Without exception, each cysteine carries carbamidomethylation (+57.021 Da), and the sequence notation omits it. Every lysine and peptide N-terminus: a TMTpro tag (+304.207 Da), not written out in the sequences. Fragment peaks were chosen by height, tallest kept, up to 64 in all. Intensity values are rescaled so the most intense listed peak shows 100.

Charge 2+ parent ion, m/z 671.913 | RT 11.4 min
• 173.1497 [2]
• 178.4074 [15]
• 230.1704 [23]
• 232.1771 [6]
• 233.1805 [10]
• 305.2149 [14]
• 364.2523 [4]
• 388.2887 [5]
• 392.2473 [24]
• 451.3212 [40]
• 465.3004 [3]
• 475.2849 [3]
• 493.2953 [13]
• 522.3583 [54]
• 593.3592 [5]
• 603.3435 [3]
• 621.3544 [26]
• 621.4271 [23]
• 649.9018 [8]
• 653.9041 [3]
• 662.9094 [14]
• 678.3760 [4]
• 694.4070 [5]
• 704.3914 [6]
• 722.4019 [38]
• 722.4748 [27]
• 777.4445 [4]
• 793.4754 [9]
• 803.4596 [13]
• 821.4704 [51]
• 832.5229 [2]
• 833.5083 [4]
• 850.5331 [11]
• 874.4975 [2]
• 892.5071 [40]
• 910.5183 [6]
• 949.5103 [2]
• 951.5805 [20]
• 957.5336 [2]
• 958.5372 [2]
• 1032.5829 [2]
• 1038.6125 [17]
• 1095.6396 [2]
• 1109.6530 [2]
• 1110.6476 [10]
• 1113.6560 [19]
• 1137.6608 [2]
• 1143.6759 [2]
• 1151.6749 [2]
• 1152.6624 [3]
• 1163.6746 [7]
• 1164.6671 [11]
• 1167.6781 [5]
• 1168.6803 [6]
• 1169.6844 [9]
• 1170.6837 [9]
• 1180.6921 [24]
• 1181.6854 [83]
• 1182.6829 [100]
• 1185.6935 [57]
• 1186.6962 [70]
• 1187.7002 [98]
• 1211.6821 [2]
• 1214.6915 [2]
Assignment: STQTVAK, 0.99
Elemental formula: C46[13C]14H105N11[15N]4O18
Protein: Microtubule-associated protein 4 (MAP4, P27816)
Species: Homo sapiens
Precursor neutral mass: 1341.811 Da
Stretches of unproven order: none
Assignments: y2 at 522.3583 | b5 at 821.4704 | b6 at 892.5071 | y1 at 451.3212 | b4 at 722.4019 | y4 at 722.4748 | b3 at 621.3544 | b1 at 392.2473 | y3 at 621.4271 | y6 at 951.5805 | precursor-18(2+) at 662.9094 | cleaved tag at 305.2149 | b2 at 493.2953 | b5-18 at 803.4596 | y5 at 850.5331 | a5 at 793.4754 | b4-18 at 704.3914 | a4 at 694.4070 | a3 at 593.3592 | y5-17 at 833.5083 | a1 at 364.2523 | b3-18 at 603.3435 | a2 at 465.3004 | b2-18 at 475.2849 | b6-18 at 874.4975 | y5-18 at 832.5229

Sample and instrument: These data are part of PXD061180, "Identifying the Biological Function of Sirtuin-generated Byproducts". The sample is from Homo sapiens. Recorded for this sample: strain: HCT116; material: cell lysate; extract: soluble fraction after 48-58 °C heat gradient; multiplexed treatments: water control, O-acetyl-ADP-ribose, ADP-ribose, nicotinamide, NAD, AMP (1 mM each). Cleavage enzyme: trypsin. Recorded with HCD fragmentation (instrument: Orbitrap Fusion Lumos).